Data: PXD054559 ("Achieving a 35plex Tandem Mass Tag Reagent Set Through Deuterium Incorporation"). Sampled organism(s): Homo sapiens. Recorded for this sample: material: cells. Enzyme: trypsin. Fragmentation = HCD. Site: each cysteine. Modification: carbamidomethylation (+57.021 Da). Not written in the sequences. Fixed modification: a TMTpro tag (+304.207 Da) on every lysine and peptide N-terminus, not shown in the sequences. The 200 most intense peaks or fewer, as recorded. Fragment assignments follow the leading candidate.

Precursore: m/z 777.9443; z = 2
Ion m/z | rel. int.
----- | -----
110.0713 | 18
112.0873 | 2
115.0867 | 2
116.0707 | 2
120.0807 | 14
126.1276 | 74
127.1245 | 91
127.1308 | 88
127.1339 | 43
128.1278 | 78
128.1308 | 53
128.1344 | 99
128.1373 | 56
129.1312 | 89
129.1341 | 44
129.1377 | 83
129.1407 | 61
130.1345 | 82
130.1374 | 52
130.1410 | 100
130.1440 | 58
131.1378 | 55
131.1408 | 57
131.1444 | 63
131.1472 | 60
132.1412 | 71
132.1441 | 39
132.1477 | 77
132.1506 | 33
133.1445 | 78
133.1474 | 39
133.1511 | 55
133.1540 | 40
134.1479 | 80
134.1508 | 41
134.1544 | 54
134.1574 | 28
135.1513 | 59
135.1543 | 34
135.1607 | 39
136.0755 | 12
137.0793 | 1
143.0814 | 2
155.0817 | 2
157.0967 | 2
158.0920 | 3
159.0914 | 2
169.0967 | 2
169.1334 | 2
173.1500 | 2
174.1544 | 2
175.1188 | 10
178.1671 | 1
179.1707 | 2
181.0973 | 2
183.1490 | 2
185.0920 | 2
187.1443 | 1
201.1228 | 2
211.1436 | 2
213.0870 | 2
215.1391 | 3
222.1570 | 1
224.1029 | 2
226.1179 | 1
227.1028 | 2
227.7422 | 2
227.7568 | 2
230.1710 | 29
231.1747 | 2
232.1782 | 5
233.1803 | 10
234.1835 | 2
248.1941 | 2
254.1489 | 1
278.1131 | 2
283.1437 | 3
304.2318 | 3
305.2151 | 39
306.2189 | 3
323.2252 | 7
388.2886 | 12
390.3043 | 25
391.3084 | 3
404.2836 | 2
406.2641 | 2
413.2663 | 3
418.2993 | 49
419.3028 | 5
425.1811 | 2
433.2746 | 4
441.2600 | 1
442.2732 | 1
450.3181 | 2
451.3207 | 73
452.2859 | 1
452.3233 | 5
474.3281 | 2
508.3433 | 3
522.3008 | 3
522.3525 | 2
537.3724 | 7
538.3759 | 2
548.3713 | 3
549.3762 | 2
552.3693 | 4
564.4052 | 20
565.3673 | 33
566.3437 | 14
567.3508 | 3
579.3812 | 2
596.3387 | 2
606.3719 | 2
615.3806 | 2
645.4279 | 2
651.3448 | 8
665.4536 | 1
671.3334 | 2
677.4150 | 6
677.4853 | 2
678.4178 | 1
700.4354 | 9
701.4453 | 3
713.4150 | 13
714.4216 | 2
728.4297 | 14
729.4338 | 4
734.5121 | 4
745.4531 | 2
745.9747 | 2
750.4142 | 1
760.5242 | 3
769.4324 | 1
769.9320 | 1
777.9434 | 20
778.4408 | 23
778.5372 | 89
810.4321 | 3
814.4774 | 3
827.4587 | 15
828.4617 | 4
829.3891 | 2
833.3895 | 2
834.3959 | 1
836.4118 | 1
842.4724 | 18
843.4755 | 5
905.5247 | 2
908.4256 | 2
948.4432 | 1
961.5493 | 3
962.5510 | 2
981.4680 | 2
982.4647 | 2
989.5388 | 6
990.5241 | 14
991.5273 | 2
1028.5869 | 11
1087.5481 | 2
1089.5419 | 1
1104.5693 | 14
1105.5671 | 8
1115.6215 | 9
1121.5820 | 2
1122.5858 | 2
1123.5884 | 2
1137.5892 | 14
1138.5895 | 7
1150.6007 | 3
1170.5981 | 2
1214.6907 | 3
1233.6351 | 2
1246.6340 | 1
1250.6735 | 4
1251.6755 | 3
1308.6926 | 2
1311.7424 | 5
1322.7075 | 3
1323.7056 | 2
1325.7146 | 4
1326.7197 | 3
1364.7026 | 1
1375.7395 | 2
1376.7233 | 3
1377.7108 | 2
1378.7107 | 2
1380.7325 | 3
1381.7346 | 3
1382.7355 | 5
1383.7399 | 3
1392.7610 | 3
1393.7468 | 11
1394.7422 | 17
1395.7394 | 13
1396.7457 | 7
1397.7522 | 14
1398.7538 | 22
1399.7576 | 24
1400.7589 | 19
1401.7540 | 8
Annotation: 451.3207 is y1 +K, 566.3437 is y2 +D, 713.4150 is y3 +F, 827.4587 is y4 +N, 990.5241 is y5 +Y, 1137.5892 is y6 +F, 418.2993 is b1 +L, 565.3673 is b2 +F, 728.4297 is b3 +Y, 842.4724 is b4 +N, 989.5388 is b5 +F, 1104.5693 is b6 +D, 810.4321 is y4-NH3, 1087.5481 is b6-NH3, 390.3043 is a1, 537.3724 is a2, 700.4354 is a3, 814.4774 is a4, 961.5493 is a5, 769.4324 is prec-NH3(2+), 777.9434 is prec(2+), 278.1131 is internal-YN, 425.1811 is internal-FYN, 120.0807 is immonium F, 136.0755 is immonium Y, 305.2151 is tag ion, 126.1276 is tag reporter, 127.1245 is tag reporter, 127.1308 is tag reporter, 127.1339 is tag reporter, 128.1278 is tag reporter, 128.1308 is tag reporter, 128.1344 is tag reporter, 128.1373 is tag reporter, 129.1312 is tag reporter, 129.1341 is tag reporter, 129.1377 is tag reporter, 129.1407 is tag reporter, 130.1345 is tag reporter, 130.1374 is tag reporter, 130.1410 is tag reporter, 130.1440 is tag reporter, 131.1378 is tag reporter, 131.1408 is tag reporter, 131.1444 is tag reporter, 131.1472 is tag reporter, 132.1412 is tag reporter, 132.1441 is tag reporter, 132.1477 is tag reporter, 132.1506 is tag reporter, 133.1445 is tag reporter, 133.1474 is tag reporter, 133.1511 is tag reporter, 133.1540 is tag reporter, 134.1479 is tag reporter, 134.1508 is tag reporter, 134.1544 is tag reporter, 134.1574 is tag reporter, 135.1513 is tag reporter, 135.1543 is tag reporter, 135.1607 is tag reporter, 137.0793 is immonium Y iso1, 306.2189 is tag ion iso1, 391.3084 is a1 iso1, 419.3028 is b1 iso1, 452.3233 is y1 iso1, 538.3759 is a2 iso1, 567.3508 is y2 iso1, 701.4453 is a3 iso1, 714.4216 is y3 iso1, 729.4338 is b3 iso1, 769.9320 is prec-NH3(2+) iso1, 778.4408 is prec(2+) iso1, 828.4617 is y4 iso1, 843.4755 is b4 iso1, 962.5510 is a5 iso1, 991.5273 is y5 iso1, 1105.5671 is b6 iso1, 1138.5895 is y6 iso1
Rank 1: LFYNFDK, secure, 99%
Mods: only the fixed ones
Mass error: +0.1 ppm
Backbone bonds with an ion: 6 of 6
Protein match: DNA mismatch repair protein Msh6 (MSH6, P52701)
Precursor neutral mass: 1553.874 Da
Residues whose order the peaks leave open: none
Probable second peptide in the scan: TSLALDESLFR/2 at m/z 778.44, with 175.1188 is y1, 522.3008 is y4, 651.3448 is y5, 677.4150 is b4, 905.5247 is b6